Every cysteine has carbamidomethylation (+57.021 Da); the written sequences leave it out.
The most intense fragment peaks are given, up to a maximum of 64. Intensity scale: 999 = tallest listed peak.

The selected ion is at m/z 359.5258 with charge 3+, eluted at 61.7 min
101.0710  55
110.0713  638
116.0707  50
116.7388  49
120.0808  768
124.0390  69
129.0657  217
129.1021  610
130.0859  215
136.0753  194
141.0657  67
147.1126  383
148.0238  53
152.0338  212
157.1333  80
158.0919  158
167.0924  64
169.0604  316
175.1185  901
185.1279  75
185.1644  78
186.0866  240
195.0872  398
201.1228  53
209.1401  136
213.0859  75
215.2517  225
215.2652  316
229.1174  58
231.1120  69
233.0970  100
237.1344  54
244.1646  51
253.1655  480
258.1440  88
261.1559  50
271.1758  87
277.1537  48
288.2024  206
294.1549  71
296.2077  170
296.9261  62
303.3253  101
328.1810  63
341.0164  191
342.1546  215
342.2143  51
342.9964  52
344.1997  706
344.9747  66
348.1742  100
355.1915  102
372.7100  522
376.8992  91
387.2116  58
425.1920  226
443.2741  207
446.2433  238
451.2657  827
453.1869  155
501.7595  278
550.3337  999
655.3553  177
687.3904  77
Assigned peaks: y4 = 550.3337 | y1 = 175.1185 | y3 = 451.2657 | imm. F = 120.0808 | y5^2 = 344.1997 | imm. H = 110.0713 | y6^2 = 372.7100 | internal-GH = 195.0872 | b2-NH3 = 169.0604 | y8-NH3^2 = 501.7595 | b2 = 186.0866 | y7^2 = 446.2433 | internal-FGH = 342.1546 | y2 = 288.2024 | imm. Y = 136.0753 | a2 = 158.0919 | internal-HV-CO = 209.1401 | y2-NH3 = 271.1758 | y5 = 687.3904 | internal-GHV = 294.1549 | internal-GH-CO = 167.0924 | imm. Q = 101.0710 | internal-HV = 237.1344 | internal-YL = 277.1537
Possible identities: {"GQFGHVYLR": "99%"}
Chemical formula: C50H73N15O12
Calculated mass: 1075.5563 Da
Precursor mass error: -0.7 ppm
Intensity explained: 59%
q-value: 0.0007
Neutral mass: 1075.556 Da
Residues the ladder does not order: G1-Q2

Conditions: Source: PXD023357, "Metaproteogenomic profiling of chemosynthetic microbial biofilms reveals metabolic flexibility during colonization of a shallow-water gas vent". Experimental condition: organism: microbial mat metagenome (Epsilon- and Gammaproteobacteria); material: filamentous microbial biofilm; setting: shallow-water marine gas vent, about 3 m depth; extract: total protein, Laemmli buffer and urea, in-gel trypsin digest; method: label-free nanoLC-MS/MS, C18, Q Exactive HF, data-dependent acquisition. Proteins were proteolysed with trypsin.